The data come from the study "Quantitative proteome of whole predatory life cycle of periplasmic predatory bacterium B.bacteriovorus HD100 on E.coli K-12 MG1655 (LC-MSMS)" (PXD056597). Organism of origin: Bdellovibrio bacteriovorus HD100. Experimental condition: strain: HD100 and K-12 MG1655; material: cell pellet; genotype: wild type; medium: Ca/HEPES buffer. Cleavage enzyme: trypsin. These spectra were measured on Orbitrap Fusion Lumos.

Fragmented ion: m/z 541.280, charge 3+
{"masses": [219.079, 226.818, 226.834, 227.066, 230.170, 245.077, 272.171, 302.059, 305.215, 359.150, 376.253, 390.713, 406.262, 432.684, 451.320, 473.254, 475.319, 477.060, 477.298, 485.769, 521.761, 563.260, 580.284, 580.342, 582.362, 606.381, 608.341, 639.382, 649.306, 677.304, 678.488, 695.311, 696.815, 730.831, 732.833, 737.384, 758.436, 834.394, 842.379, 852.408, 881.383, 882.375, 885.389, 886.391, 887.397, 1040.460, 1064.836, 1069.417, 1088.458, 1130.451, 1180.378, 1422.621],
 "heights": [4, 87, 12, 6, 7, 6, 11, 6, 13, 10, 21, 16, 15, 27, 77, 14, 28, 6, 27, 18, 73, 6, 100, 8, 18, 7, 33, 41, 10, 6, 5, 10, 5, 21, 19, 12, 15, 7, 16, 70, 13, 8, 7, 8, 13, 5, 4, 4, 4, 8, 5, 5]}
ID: [+304.2071]-TAMEDMGMK[+304.2071] (confidence 0.99)
Theoretical neutral mass: 1620.8171 Da; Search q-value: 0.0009; From protein: Branched-chain amino acid transport system substrate-binding protein (livJ, Q6MGQ1); Residues: 301-309; Species: Bdellovibrio bacteriovorus; Neutral mass: 1620.818 Da; Order not shown by the fragments: none
Fragment matches:
451.32: y1
852.41: b5
639.38: y3
608.34: b3
477.30: b2
582.36: y2
406.26: b1
305.22: cleaved tag
737.38: b4
580.34: a3
834.39: b5-H2O
1040.46: b7